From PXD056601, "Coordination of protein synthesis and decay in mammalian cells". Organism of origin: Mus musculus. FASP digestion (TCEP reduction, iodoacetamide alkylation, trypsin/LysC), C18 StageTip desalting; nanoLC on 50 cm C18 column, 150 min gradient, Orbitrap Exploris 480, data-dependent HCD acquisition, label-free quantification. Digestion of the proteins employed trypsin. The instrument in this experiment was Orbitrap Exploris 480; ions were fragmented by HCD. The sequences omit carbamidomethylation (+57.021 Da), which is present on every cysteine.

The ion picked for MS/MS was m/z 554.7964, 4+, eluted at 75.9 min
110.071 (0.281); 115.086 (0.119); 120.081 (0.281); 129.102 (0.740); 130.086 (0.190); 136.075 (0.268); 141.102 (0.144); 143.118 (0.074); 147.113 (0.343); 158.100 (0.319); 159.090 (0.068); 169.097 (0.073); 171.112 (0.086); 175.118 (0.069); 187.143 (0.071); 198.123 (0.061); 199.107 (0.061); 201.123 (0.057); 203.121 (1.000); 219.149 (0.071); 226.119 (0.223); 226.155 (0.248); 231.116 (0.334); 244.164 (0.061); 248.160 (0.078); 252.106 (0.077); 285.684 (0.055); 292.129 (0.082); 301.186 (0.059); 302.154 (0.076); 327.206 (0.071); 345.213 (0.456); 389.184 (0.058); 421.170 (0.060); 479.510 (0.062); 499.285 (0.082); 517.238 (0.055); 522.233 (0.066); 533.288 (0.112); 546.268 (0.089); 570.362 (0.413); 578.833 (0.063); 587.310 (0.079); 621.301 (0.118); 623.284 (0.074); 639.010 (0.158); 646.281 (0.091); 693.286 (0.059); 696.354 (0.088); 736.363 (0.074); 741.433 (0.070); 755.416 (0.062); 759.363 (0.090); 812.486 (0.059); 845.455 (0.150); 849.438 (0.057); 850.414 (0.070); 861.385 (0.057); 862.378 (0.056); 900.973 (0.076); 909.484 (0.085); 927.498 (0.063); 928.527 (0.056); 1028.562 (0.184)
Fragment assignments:
147.11 y1+ +K
248.16 y2+ +T
345.21 y3+ +P
570.36 y5+ +PK
285.68 y5++
812.49 y7+ +EI
1028.56 y9+ +SE
578.83 y10++ +K
845.46 y14++
909.48 y15++ +Q
639.01 y16+++ +P
479.51 y16++++
231.12 b2+ +MV
302.15 b3+ +A
129.10 y1-H2O+
130.09 y1-NH3+
327.21 y3-H2O+
755.42 y13-NH3++
900.97 y15-NH3++
203.12 a2+
141.10 internal AP-CO
143.12 internal VA-CO
169.10 internal AP
171.11 internal VA
198.12 internal PQ-CO
199.11 internal PT
226.12 internal PQ
226.16 internal PK
292.13 internal QY
389.18 internal PQY
421.17 internal YQE
499.29 internal QELK
517.24 internal PQYQ
646.28 internal PQYQE
759.36 internal PQYQEL
136.08 imm(Y)
Proposed peptides: {"MVAPQYQELKSEEIPKPTK": "99%"}
Modified residues: none; Formula: C99H162N24O31S; Calculated mass: 2215.1559 Da; Explained intensity: 70%; Backbone bonds with an ion: 11 of 18; Measured neutral mass: 2215.156 Da; Order not fixed by the main ion series: M1-V2, Y6-L9, S11-E12, E13-I14, P15-K16